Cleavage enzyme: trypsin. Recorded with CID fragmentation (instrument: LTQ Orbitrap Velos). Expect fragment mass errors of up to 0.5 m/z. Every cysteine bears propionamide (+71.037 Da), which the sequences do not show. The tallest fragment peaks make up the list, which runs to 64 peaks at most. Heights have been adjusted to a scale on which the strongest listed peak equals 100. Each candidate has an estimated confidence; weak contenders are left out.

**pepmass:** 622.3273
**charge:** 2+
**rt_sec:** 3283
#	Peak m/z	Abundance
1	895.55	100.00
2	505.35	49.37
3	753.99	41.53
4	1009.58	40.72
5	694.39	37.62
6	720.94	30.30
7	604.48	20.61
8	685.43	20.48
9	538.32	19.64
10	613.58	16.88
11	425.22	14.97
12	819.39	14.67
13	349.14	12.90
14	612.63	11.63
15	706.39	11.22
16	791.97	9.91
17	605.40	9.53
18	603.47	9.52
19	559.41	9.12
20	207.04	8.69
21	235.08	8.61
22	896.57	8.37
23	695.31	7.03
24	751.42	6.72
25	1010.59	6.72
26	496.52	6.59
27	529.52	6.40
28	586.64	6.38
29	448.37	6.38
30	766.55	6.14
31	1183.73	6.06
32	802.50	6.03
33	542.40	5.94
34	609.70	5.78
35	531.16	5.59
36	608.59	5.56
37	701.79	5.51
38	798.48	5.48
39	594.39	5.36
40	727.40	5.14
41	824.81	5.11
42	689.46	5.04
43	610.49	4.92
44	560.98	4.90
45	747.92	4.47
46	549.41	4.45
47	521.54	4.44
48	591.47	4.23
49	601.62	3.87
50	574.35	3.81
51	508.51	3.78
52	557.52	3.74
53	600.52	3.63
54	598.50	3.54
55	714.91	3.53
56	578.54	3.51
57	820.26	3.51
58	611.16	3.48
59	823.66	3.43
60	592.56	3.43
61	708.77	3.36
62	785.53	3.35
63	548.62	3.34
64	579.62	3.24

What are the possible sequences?
1. AYNPLFIYSR (confident, 99%)

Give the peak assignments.
y3 425.22
y4 538.32
y5 685.43
y6 798.48
y7 895.55
y7^2+ 448.37
y8 1009.58
y8^2+ 505.35
b2 235.08
b3 349.14
b5 559.41
b6 706.39
b7 819.39
b7-NH3 802.50
a2 207.04
prec-H2O^2+ 613.58
b7 isotope 820.26
y7 isotope 896.57
y8 isotope 1010.59